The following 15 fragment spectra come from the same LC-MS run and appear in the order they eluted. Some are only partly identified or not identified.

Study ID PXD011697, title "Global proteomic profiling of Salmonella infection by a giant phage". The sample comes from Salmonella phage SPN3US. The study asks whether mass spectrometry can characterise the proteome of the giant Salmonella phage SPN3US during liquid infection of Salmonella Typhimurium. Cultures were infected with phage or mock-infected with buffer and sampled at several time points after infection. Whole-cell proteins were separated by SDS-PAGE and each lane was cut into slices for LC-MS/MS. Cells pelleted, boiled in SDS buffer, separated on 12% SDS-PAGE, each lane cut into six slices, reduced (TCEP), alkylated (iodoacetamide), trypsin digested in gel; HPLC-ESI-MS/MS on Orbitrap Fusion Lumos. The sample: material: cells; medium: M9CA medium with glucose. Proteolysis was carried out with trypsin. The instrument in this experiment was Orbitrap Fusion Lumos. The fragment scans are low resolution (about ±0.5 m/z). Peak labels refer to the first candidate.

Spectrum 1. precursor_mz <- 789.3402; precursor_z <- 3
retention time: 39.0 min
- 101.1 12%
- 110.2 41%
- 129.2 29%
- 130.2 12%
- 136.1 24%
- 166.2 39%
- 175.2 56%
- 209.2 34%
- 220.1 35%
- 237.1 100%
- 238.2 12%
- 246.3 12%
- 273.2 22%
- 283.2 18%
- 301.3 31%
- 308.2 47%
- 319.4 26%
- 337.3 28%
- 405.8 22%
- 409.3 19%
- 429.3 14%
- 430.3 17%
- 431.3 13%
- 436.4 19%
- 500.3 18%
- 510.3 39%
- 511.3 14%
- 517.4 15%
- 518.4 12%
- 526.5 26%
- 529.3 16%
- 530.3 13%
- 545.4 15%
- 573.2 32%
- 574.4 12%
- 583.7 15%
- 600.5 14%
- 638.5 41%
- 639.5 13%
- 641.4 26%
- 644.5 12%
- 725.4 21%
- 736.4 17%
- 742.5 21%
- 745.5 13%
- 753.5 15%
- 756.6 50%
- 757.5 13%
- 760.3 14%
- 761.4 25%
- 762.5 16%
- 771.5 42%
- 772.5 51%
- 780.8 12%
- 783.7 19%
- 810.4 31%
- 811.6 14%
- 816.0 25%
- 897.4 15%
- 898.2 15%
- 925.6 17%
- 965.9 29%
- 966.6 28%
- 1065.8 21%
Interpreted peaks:
110.2	Imm-H
136.1	Imm-Y
175.2	y1
209.2	a2
237.1	b2
246.3	y2
308.2	b3
405.8	y7^2
409.3	y3
436.4	b4
510.3	y4
511.3	y4 iso1
526.5	y10-H2O^2
545.4	a5
573.2	b5
574.4	b5 iso1
583.7	y11^2
638.5	y5
639.5	y5 iso1
641.4	y12^2
736.4	b6
742.5	y14^2
753.5	y6
756.6	y20^3
810.4	y7
811.6	y7 iso1
816.0	y15^2
897.4	y16^2
925.6	y8
965.9	y17^2
1065.8	y19^2
Proposed peptide: VHAQHYFSDDN[Ammonia-loss]GSDGDKTYAR
Chance of being right: 70%
Measured neutral mass: 2364.999 Da

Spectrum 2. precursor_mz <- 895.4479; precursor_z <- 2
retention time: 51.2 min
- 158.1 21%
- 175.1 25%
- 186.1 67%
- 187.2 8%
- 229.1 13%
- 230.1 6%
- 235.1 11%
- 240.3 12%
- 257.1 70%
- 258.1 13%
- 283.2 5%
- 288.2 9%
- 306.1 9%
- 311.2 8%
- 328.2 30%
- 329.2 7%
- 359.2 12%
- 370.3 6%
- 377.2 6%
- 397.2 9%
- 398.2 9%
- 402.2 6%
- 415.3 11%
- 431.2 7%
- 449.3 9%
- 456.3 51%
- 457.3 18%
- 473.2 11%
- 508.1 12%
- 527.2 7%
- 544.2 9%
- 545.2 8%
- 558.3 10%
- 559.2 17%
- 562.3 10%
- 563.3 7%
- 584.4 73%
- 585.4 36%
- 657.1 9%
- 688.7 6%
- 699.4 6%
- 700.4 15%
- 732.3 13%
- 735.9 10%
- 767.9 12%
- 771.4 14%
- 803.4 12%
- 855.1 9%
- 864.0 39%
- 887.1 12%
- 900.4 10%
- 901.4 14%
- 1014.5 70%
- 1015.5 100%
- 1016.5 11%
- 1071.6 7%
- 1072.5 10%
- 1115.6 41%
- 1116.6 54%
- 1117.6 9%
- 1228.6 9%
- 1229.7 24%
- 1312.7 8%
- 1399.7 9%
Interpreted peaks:
158.1	a2 or y1-NH3
175.1	y1
186.1	b2
229.1	a3
240.3	b3-NH3
257.1	b3
288.2	y2
311.2	b4-NH3
328.2	b4
359.2	y3
397.2	b5-H2O
415.3	b5
456.3	y4
457.3	y4 iso1
508.1	y8^2
544.2	b6-H2O
558.3	y9^2
562.3	b6
584.4	y5
585.4	y5 iso1
688.7	y11^2
699.4	y6
900.4	y7-NH3
1014.5	y8
1115.6	y9
1228.6	y10
Proposed peptide: NAAASM[Oxidation]ITPW[Dioxidation]DKPAIR
Chance of being right: 90%
Calculated monoisotopic mass: 1788.8829 Da
Precursor mass error: -0.9 ppm
Matched intensity: 54%
Measured neutral mass: 1788.881 Da

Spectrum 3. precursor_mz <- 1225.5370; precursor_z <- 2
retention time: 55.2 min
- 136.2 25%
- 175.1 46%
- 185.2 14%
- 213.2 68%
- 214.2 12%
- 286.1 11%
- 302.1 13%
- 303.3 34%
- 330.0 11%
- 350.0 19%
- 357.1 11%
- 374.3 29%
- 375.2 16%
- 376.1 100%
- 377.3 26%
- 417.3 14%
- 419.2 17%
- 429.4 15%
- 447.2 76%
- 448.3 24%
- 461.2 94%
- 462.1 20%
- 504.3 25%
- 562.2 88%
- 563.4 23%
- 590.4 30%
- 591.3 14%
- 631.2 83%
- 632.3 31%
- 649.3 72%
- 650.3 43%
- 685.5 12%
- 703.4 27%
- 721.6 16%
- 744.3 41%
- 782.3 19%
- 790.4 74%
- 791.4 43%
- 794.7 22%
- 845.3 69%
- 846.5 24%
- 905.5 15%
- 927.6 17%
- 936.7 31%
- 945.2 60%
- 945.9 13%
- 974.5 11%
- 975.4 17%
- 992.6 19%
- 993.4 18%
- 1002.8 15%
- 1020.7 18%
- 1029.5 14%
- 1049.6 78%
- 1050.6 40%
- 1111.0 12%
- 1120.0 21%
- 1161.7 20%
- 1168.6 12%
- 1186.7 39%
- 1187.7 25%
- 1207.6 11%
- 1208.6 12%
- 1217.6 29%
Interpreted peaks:
136.2	Imm-Y
175.1	y1
185.2	a2
213.2	b2
303.3	y2
374.3	y3
376.1	b3
377.3	b3 iso1
419.2	a4
429.4	b4-H2O
447.2	b4
448.3	b4 iso1
461.2	y4
462.1	y4 iso1
562.2	b5
563.4	b5 iso1
590.4	y5
591.3	y5 iso1
631.2	b6-H2O
632.3	b6-H2O iso1
649.3	b6
685.5	y6-H2O
703.4	y6
744.3	b7-H2O
790.4	y7
791.4	y7 iso1
794.7	y15^2
845.3	b8-H2O or y16^2
905.5	y8
945.2	y18^2
974.5	b9-H2O or y9-H2O
975.4	y9-NH3 or b9-NH3
992.6	y9 or b9
1049.6	y10
1050.6	y10 iso1
1186.7	y11
1187.7	y11 iso1
Proposed peptide: [Delta:H(2)C(2)]-ADYADSLTENGTHGSDSLESAQR
Chance of being right: 90%
Calculated monoisotopic mass: 2449.0630 Da
Precursor mass error: -1.4 ppm
Matched intensity: 76%
Measured neutral mass: 2449.059 Da

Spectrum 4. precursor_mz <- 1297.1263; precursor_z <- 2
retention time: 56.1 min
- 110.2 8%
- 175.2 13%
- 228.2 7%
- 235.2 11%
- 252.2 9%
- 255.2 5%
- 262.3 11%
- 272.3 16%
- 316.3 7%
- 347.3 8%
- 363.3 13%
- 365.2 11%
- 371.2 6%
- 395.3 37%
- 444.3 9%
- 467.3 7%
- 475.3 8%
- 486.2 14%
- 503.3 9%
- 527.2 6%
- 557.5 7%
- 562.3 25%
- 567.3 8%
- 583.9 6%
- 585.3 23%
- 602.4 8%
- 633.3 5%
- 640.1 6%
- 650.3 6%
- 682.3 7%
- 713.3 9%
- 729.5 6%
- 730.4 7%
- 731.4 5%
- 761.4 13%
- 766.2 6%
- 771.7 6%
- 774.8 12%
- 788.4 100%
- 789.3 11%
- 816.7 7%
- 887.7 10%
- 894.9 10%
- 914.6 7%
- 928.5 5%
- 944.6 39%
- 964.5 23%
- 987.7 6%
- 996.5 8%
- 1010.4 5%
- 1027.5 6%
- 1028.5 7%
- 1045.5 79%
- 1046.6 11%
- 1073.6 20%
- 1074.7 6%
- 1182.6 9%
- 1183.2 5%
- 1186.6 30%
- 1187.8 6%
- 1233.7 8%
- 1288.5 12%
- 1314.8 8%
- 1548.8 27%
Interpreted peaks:
110.2	Imm-H
175.2	y1
262.3	y2
475.3	y4
486.2	b5-NH3
503.3	b5
562.3	y5
585.3	b6-NH3
602.4	b6
713.3	b7-NH3
730.4	b7
766.2	y14-H2O^2
788.4	y7
789.3	y7 iso1
887.7	y8
944.6	y9
987.7	y18-H2O^2
996.5	y18^2
1027.5	b10-H2O
1028.5	b10-NH3
1045.5	b10
1046.6	b10 iso1
1073.6	y10
1074.7	y10 iso1
1182.6	y22^2
1186.6	y11
1187.8	y11 iso1
1314.8	y12
1548.8	y14
Proposed peptide: NN[Deamidated]GSEVQSLDPHKIEGVPESNVSR
Chance of being right: 95%
Alternative assignments: N[Deamidated]NGSEVQSLDPHKIEGVPESNVSR - 5%
Calculated monoisotopic mass: 2592.2416 Da
Precursor mass error: -1.4 ppm
Matched intensity: 62%
Measured neutral mass: 2592.238 Da

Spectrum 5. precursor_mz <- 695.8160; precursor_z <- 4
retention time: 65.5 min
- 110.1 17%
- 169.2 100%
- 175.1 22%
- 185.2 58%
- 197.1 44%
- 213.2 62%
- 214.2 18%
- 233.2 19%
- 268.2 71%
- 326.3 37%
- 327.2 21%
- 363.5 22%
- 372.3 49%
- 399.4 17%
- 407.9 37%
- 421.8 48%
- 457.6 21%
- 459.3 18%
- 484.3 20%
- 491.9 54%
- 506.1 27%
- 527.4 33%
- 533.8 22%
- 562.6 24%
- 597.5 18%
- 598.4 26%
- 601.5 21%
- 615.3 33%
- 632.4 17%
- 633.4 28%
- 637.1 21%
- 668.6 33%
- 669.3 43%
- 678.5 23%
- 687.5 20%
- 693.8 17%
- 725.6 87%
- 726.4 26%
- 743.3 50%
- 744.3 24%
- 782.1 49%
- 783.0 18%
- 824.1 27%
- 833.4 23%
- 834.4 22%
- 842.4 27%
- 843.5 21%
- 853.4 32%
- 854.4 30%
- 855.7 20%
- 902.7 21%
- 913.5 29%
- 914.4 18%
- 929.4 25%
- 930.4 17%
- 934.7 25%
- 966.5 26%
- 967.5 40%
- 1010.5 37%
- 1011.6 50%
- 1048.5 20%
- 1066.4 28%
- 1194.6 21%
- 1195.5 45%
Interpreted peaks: no assignments
Proposed peptide: not identified
Measured neutral mass: 2779.235 Da

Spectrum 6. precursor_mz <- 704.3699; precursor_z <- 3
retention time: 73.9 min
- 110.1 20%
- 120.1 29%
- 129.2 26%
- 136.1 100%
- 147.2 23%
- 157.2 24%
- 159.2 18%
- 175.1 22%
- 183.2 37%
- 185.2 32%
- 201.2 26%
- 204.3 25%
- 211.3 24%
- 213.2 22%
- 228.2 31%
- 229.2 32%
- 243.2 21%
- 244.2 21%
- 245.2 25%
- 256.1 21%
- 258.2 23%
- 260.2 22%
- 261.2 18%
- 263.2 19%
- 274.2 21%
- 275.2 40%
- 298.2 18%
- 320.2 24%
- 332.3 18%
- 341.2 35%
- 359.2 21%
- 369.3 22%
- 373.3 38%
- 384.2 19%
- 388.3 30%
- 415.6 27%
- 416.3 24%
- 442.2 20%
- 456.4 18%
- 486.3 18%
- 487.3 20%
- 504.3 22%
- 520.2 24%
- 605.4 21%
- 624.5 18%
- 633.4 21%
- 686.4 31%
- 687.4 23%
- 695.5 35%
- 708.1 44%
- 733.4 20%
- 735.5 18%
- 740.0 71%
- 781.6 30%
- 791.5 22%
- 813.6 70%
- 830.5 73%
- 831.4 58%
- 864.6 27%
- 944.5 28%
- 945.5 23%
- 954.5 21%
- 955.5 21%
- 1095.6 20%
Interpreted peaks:
110.1	Imm-H
120.1	Imm-F
147.2	y1
201.2	a2
204.3	y2
211.3	b2-H2O
229.2	b2
258.2	y3-NH3
275.2	y3
298.2	b3-H2O
369.3	b4-H2O
388.3	y4
486.3	b5
487.3	y5
520.2	y10^2
605.4	b13-H2O^2 or a6
624.5	y6
633.4	b6
735.5	b15-H2O^2
740.0	y15^2
813.6	y16^2
954.5	b19^2
1095.6	y11
Proposed peptide: LN[Deamidated]SAVFPSAQGGPLM[Oxidation]HVIAGK
Chance of being right: 90%
Calculated monoisotopic mass: 2110.0881 Da
Precursor mass error: -0.1 ppm
Matched intensity: 35%
Measured neutral mass: 2110.088 Da

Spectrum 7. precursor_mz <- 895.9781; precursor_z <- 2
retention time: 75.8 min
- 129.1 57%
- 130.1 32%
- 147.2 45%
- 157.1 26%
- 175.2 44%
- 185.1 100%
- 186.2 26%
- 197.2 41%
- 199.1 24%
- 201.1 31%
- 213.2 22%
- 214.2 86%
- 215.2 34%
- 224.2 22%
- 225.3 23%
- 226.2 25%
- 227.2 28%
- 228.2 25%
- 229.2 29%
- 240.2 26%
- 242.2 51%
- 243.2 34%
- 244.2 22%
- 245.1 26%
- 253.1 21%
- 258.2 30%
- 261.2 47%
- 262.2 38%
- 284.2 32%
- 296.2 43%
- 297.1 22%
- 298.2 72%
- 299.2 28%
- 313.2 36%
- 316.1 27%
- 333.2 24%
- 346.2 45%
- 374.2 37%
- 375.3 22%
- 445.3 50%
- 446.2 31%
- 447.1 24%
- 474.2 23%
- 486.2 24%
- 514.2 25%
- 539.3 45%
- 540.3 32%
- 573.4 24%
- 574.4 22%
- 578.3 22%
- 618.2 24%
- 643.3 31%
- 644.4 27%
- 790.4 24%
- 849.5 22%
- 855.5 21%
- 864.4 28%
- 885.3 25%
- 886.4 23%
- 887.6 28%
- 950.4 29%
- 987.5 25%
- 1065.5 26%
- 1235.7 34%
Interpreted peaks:
129.1	y1-H2O
147.2	y1
157.1	a2
185.1	b2
258.2	y2-NH3
298.2	b3
346.2	y3
445.3	y4
573.4	y5
849.5	y7
Proposed peptide: IAIVNM[Oxidation]GNLFQ[Deamidated]QVAQK
Chance of being right: 40%
Alternative assignments: IAIVNM[Oxidation]GNLFQQ[Deamidated]VAQK - 35%
Measured neutral mass: 1789.942 Da

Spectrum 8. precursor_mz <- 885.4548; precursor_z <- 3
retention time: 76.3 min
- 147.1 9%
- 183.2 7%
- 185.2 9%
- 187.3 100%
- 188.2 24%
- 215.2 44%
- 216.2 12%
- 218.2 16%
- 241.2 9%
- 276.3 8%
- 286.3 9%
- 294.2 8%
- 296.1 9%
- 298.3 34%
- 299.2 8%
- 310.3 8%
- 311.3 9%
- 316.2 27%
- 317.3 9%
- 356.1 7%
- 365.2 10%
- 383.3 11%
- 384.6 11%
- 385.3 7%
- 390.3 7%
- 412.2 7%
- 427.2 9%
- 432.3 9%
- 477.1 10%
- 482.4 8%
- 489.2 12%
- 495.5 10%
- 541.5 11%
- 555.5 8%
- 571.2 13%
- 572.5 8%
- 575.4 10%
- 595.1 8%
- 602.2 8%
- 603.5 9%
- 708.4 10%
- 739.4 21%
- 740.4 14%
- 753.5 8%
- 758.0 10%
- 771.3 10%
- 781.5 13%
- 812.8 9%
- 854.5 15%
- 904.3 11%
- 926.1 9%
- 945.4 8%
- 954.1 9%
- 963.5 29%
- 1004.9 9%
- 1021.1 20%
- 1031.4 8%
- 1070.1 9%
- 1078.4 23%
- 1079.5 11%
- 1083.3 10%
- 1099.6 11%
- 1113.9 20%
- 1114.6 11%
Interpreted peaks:
147.1	y1
187.3	a2
215.2	b2
218.2	y2
298.3	b3-H2O
316.2	b3
432.3	y4
482.4	b5-H2O
489.2	y5
739.4	y7
854.5	y8
926.1	y17-H2O^2
963.5	y18^2
1078.4	y20^2
Proposed peptide: TLTIADNGVGMN[Deamidated]RDEVIDHLGTIAK
Chance of being right: 35%
Alternative assignments: TLTIADN[Deamidated]GVGMNRDEVIDHLGTIAK - 15%; TLTIADNGVGMNR[Deamidated]DEVIDHLGTIAK - 15%
Measured neutral mass: 2653.343 Da

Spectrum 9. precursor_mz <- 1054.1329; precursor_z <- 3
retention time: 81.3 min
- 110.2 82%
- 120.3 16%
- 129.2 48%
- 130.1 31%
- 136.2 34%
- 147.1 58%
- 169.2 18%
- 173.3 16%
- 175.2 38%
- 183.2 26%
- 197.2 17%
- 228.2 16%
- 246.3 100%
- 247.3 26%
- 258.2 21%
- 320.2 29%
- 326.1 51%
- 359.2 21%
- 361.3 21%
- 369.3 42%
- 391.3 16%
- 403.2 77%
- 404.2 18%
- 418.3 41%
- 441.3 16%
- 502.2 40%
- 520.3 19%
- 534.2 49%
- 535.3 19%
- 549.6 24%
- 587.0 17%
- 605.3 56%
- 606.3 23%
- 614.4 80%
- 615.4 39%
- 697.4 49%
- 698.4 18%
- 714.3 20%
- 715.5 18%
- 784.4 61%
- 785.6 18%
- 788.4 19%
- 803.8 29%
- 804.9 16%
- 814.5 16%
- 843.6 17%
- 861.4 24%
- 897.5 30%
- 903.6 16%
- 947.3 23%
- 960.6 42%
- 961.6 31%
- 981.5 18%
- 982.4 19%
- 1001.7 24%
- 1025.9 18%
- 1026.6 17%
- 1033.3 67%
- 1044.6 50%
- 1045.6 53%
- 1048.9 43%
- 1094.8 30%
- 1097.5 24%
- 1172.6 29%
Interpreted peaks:
110.2	Imm-H
136.2	Imm-Y
147.1	y1
228.2	y2-H2O
246.3	y2
361.3	y3
403.2	b3
404.2	b3 iso1
418.3	y4
534.2	b4
535.3	b4 iso1
549.6	y11^2
605.3	b5
606.3	b5 iso1
614.4	y6
615.4	y6 iso1
697.4	y7-H2O or y14-H2O^2
788.4	y15^2
803.8	y23^3
861.4	a7
903.6	y9
960.6	y10
961.6	y10 iso1
1097.5	y11
Proposed peptide: C[Pyro-carbamidomethyl]MQMAM[Oxidation]HGVDTPIDYLNSHGTSTPVGDVK
Chance of being right: 70%
Measured neutral mass: 3159.377 Da

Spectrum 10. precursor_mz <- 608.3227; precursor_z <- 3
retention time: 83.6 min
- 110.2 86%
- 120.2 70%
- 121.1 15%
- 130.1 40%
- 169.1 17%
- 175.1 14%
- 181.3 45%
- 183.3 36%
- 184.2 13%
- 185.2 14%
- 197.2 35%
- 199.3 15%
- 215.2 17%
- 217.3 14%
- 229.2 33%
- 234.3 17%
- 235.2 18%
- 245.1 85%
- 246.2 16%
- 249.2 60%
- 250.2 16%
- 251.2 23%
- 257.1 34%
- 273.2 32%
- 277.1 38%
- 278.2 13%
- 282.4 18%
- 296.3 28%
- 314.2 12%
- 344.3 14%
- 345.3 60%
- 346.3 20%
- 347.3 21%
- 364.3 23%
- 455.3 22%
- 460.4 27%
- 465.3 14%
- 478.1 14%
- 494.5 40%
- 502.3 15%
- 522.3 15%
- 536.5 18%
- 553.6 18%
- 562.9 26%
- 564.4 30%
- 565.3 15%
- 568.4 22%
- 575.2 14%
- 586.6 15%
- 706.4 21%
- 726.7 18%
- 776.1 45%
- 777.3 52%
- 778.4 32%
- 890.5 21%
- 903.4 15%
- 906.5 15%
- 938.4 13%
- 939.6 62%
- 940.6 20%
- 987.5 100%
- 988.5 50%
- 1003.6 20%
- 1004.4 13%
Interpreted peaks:
110.2	Imm-H
175.1	y1
245.1	a2
273.2	b2
344.3	a3
345.3	y3
460.4	y4
494.5	y9^2
562.9	y10^2
568.4	b5-H2O
575.2	y5
706.4	y6
726.7	y13^2
776.1	y14^2
777.3	y7
778.4	y7 iso1
890.5	y8
987.5	y9
988.5	y9 iso1
Proposed peptide: [Acetyl]-MVVTLIHPIAMDDGLR
Chance of being right: 80%
Measured neutral mass: 1821.946 Da

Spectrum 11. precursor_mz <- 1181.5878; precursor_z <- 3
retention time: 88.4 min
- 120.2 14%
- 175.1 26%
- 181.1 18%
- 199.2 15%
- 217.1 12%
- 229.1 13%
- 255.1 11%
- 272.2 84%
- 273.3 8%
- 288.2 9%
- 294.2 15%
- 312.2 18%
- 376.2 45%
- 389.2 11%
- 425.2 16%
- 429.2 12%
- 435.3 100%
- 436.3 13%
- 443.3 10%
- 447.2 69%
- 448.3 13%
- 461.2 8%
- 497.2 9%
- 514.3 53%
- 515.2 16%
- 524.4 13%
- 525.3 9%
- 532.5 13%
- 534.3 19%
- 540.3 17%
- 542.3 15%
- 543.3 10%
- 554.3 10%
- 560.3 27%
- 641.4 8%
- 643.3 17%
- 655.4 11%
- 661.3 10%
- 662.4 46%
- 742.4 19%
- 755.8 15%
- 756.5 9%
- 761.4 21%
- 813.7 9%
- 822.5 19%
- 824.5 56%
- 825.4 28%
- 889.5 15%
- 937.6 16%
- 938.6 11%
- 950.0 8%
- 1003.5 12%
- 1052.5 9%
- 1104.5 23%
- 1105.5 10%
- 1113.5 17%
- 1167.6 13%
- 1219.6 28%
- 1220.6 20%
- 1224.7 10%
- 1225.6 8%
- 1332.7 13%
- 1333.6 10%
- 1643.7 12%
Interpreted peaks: no assignments
Proposed peptide: unidentified
Measured neutral mass: 3541.742 Da

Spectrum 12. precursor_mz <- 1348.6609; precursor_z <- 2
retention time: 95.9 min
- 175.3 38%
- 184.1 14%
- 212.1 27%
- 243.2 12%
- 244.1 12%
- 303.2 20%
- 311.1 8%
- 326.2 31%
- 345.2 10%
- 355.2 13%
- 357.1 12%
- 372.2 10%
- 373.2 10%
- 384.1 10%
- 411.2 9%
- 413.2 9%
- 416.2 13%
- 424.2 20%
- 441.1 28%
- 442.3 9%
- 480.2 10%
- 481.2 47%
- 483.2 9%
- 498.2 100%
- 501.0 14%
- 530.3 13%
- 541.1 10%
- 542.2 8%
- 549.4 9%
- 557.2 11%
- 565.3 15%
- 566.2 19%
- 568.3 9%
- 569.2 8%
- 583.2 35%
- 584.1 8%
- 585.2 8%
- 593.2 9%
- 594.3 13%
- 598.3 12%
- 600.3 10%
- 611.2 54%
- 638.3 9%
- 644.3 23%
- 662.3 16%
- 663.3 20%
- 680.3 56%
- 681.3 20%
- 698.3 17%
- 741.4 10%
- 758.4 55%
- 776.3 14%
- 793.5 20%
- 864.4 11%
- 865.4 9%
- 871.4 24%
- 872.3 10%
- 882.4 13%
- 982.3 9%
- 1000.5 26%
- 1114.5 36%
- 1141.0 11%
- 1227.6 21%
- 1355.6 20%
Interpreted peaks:
175.3	y1
184.1	a2
212.1	b2
303.2	y2
326.2	b3
413.2	a4
416.2	y3
441.1	b4
442.3	b4 iso1
480.2	b5-H2O
481.2	b5-NH3
498.2	b5
530.3	y4
583.2	a6
593.2	b6-H2O
594.3	b6-NH3
611.2	b6
644.3	y5
680.3	b7-H2O
698.3	b7
741.4	y6-NH3
758.4	y6
793.5	b8-H2O or y14^2
864.4	b9-H2O
871.4	y7
872.3	y7 iso1
882.4	b9
1000.5	y8
1114.5	y9
1227.6	y10
1355.6	y12
Proposed peptide: [Delta:H(2)C(2)]-NANDGISIAQTTEGALNEINNNLQR
Chance of being right: 85%
Calculated monoisotopic mass: 2695.3161 Da
Precursor mass error: -3.3 ppm
Matched intensity: 68%
Measured neutral mass: 2695.307 Da

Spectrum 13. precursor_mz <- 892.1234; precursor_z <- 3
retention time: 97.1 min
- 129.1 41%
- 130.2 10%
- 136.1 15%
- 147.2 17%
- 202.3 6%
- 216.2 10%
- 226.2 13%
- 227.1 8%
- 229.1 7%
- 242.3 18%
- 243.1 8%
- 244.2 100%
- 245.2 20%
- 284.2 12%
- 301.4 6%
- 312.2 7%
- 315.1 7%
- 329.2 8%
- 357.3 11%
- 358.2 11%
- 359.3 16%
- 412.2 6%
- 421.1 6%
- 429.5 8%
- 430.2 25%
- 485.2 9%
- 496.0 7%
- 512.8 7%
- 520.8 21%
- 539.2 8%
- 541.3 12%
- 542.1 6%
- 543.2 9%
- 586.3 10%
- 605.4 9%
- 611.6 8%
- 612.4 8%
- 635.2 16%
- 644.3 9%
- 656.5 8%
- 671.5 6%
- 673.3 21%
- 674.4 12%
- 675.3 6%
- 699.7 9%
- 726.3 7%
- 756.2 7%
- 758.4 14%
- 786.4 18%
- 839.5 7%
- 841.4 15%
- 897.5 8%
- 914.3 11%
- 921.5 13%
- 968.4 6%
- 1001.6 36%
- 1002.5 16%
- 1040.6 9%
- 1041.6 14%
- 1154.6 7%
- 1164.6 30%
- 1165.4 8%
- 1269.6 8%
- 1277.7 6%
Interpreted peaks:
129.1	y1-H2O
136.1	Imm-Y
147.2	y1
244.2	y2
284.2	b3-H2O
357.3	b7^2
359.3	y3
412.2	b4-H2O
430.2	b4
586.3	y5
635.2	b12^2
673.3	y6
674.4	y6 iso1
699.7	b13^2
786.4	y7
841.4	b8
897.5	y8-NH3
914.3	y8
1001.6	y9 or b18^2
1041.6	b10
1154.6	b11
1164.6	y10
1165.4	y10 iso1
1269.6	b12
1277.7	y11
Proposed peptide: STLKPEGQQ[Deamidated]ALDQLYSQLSNLDPK
Chance of being right: 65%
Alternative assignments: STLKPEGQQALDQ[Deamidated]LYSQLSNLDPK - 10%
Measured neutral mass: 2673.348 Da

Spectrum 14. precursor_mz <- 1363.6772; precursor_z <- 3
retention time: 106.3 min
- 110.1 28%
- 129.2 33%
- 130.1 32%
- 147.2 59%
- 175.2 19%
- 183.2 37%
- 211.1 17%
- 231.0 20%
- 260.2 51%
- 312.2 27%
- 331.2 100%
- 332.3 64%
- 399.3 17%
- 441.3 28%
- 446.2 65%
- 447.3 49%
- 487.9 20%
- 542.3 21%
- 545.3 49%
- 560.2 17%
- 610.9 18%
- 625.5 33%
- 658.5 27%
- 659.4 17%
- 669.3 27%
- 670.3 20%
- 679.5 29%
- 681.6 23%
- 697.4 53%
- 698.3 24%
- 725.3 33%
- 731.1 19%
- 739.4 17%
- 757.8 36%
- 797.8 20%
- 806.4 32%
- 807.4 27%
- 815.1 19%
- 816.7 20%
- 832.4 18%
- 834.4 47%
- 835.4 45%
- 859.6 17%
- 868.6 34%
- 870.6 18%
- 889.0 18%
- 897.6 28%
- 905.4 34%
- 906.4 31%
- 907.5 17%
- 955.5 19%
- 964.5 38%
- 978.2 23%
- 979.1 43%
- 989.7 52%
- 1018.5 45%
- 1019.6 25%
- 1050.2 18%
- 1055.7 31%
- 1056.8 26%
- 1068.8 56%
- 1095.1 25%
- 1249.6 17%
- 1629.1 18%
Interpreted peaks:
110.1	Imm-H
129.2	y1-H2O
147.2	y1
183.2	b2-H2O
260.2	y2
312.2	b3-H2O
331.2	y3
441.3	b4-H2O
446.2	y4
542.3	b5-H2O
545.3	y5
560.2	b5 or b10^2
658.5	y6
669.3	a6 or y13^2
681.6	b12^2
697.4	b6
698.3	b6 iso1
739.4	y7-H2O
797.8	y16^2
806.4	a7
832.4	b15^2
834.4	b7
870.6	b24^3
905.4	b8
978.2	b18^2
1018.5	b9
1050.2	b30^3
1055.7	y10
1056.8	y10 iso1
1249.6	y12
Proposed peptide: ISEETHHALTELSTNAGYPITETLSGSGDLGQVLVDAIK plus a sodium ion in place of a proton (+21.982 Da), site not determined
Chance of being right: 90%
Measured neutral mass: 4088.010 Da

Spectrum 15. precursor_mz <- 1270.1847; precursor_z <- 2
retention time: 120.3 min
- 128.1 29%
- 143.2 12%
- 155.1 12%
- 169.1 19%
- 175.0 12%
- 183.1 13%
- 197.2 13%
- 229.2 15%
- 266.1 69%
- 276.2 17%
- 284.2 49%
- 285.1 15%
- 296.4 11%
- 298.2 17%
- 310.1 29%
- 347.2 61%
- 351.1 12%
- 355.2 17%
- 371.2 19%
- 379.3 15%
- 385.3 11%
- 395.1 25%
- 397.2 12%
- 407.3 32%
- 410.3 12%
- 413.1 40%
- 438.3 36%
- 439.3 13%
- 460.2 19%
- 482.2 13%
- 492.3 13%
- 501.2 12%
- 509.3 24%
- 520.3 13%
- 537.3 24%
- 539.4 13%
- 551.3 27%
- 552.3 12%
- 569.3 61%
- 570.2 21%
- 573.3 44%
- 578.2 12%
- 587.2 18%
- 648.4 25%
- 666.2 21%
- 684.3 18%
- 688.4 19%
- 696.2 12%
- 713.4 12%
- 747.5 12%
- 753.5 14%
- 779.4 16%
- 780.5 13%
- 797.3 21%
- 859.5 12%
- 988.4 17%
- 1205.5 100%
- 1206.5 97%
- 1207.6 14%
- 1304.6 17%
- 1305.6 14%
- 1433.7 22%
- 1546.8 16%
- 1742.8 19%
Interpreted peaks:
175.0	y1
276.2	y2
347.2	y3
397.2	b3-NH3
460.2	y4
501.2	b4
573.3	y5
688.4	y6
1205.5	y10
1304.6	y11
1305.6	y11 iso1
Proposed peptide: [Carbamyl]-LQESSPLPVLGAVPWSFDLIATR
Chance of being right: 35%
Measured neutral mass: 2538.355 Da